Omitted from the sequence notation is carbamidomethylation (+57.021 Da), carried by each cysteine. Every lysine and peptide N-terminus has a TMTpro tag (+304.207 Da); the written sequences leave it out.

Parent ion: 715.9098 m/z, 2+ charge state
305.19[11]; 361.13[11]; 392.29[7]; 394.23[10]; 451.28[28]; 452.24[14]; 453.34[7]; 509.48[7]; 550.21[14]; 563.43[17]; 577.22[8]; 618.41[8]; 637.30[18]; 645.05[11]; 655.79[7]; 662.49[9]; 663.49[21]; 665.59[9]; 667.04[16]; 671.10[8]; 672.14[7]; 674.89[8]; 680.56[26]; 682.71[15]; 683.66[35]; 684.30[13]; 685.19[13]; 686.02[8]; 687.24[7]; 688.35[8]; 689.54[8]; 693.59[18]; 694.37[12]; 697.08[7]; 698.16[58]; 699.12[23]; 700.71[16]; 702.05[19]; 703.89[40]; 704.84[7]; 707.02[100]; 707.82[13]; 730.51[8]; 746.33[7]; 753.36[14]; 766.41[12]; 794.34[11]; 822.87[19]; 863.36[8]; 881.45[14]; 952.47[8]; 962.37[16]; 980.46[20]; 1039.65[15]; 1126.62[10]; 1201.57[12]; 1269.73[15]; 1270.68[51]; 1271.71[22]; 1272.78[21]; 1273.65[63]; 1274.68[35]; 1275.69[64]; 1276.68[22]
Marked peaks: b1 392.29, y1 451.28, y2 550.21, b4 563.43, y3 637.30, p-H2O++ 707.02, b7 794.34, b8-H2O 863.36, b8 881.45, b9-H2O 962.37, b9 980.46, y9 1039.65
Putative peptide: SGGGGSSSVK
Confidence in the match: almost certain, 99%
Close rivals: none close
Modifications: only the fixed ones
Formula: C47[13C]14H105N13[15N]4O21
Calculated monoisotopic mass: 1429.8022 Da
Mass error: +2.0 ppm
Share of listed intensity explained: 23%
Bond coverage: 5 of 9
Taxon: Homo sapiens
Specificity: one end was not made by the enzyme

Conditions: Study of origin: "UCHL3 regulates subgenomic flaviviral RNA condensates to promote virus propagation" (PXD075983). The biological source of the sample is Homo sapiens. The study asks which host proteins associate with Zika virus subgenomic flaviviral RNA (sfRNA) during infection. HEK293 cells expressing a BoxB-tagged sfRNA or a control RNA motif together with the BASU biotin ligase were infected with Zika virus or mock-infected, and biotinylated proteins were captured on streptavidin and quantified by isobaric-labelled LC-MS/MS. Recorded for this sample: strain: HEK293; material: streptavidin pulldown of cell lysate; extract: biotinylated proteins (BASU proximity labelling, streptavidin enrichment); mixed conditions: ZIKV sfRNA-BoxB or control RNA motif, Zika virus or mock infection. The peptides result from digestion with trypsin. Instrument: Q Exactive HF, CID. Low-resolution MS/MS; allow 0.5 m/z on fragment masses.